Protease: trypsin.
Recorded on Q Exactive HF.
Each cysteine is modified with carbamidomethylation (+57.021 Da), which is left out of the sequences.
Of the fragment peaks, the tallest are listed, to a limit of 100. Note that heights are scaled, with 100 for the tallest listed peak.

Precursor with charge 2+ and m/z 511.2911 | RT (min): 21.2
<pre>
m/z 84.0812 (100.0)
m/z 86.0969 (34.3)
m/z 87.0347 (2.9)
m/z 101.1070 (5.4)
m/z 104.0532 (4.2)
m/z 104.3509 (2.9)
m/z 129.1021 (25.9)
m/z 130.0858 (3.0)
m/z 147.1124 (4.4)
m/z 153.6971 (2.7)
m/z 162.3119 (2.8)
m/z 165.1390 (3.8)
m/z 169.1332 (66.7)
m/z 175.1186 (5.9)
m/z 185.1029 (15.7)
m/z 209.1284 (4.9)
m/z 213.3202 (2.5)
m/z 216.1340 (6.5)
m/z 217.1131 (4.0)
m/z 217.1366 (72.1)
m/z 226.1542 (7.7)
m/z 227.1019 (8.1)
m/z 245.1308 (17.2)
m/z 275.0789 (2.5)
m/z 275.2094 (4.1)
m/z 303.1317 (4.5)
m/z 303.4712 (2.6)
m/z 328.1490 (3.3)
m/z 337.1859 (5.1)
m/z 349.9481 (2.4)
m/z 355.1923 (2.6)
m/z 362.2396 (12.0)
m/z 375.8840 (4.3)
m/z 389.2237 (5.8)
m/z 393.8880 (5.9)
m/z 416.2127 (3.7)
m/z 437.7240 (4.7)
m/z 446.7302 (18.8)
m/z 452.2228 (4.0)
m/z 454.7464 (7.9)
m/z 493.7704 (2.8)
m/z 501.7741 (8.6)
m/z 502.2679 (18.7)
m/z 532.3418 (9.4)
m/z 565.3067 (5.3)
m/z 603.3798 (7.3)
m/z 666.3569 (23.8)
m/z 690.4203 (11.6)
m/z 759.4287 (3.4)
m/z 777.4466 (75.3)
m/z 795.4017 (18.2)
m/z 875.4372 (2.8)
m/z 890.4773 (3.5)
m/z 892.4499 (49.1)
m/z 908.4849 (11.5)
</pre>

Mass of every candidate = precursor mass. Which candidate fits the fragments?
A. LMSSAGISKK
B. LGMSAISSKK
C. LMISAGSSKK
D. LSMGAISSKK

Which one? A, LMSSAGISKK. The number of matched b and y ions is 11 for A, 5 for B, 8 for C and 6 for D.

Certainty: 99%
Matched peaks: 84.0812 (immonium K-NH3), 86.0969 (immonium L/I), 101.1070 (immonium K), 104.0532 (immonium M), 129.1021 (y1-H2O), 130.0858 (y1-NH3), 147.1124 (y1), 217.1366 (a2), 245.1308 (b2), 275.2094 (y2), 303.1317 (internal SSAG), 362.2396 (y3), 389.2237 (y8^2), 454.7464 (y9^2), 532.3418 (y5), 603.3798 (y6), 690.4203 (y7), 759.4287 (y8-H2O), 777.4466 (y8), 890.4773 (y9-H2O), 908.4849 (y9)
Likely also present: KPETINYR/2 at m/z 510.78, with 175.1186 (y1), 226.1542 (b2), 452.2228 (y3), 565.3067 (y4), 666.3569 (y5), 795.4017 (y6), 892.4499 (y7)